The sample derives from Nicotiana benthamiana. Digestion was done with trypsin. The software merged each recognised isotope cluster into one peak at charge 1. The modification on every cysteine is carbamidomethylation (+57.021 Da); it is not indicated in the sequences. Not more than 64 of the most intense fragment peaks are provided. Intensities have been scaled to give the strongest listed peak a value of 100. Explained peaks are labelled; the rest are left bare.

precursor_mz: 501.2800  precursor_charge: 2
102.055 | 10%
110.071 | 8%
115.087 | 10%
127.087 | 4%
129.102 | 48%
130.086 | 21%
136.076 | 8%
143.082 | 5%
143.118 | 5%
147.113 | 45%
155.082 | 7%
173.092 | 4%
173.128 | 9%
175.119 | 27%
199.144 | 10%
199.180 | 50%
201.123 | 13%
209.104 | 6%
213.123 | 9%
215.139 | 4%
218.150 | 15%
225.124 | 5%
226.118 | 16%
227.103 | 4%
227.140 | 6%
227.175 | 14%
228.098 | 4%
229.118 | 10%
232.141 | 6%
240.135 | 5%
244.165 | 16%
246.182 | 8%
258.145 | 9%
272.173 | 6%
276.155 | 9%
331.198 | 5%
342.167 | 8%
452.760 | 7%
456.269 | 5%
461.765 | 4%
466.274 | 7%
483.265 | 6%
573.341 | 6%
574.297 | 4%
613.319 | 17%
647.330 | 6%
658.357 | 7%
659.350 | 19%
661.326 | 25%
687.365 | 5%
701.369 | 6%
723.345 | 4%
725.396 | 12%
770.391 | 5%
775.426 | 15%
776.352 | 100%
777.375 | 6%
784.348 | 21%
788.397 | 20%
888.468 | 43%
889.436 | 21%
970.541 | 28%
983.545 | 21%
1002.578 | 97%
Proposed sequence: unidentified
Precursor neutral mass: 1000.545 Da